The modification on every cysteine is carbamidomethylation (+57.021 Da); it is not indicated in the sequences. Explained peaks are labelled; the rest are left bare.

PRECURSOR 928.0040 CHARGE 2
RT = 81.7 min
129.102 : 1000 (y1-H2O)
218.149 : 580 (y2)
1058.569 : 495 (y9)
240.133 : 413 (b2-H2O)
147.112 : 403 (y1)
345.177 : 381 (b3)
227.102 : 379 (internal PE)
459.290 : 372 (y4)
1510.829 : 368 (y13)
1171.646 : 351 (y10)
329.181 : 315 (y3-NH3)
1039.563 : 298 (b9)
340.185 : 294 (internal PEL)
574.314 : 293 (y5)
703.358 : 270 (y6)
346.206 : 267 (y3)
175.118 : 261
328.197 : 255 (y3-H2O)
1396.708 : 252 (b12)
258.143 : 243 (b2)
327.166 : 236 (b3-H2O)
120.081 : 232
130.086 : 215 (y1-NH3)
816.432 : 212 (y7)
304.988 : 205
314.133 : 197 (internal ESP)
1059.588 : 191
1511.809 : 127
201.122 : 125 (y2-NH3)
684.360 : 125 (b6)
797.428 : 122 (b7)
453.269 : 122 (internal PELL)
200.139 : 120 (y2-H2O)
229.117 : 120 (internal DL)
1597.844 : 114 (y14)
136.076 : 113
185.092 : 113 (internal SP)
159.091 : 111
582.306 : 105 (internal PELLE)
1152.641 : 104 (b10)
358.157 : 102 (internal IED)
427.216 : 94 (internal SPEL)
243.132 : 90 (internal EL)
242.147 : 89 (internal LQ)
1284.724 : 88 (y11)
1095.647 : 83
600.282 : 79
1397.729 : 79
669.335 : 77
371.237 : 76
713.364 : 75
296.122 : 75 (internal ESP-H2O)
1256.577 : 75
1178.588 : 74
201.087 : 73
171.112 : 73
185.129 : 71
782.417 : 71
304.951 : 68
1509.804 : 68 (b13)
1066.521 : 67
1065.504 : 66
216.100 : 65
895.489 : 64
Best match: KESPELLELIEDLQAK, 0.99
Formula: C82H139N19O29; Precursor mass error: -2.8 ppm; Share of listed intensity explained: 80%; Bonds covered: 12 of 15; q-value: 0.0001; Protein match: Something about silencing protein 10 (Utp3, Q9JI13); Position in protein: 217-232; Species: Mus musculus; Neutral mass: 1853.993 Da; Order taken from the database: K1-E2, P4-E5, E8-L9

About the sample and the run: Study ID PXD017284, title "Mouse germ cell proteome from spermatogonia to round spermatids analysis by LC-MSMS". The analysed material came from Mus musculus. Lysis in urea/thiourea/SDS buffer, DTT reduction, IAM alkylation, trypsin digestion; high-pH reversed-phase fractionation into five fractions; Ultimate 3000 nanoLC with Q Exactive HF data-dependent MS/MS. Sample conditions: material: male germ cells; fraction: fraction 2. The digest was prepared with trypsin. Mass spectrometer: Q Exactive HF. Fragmentation method: HCD.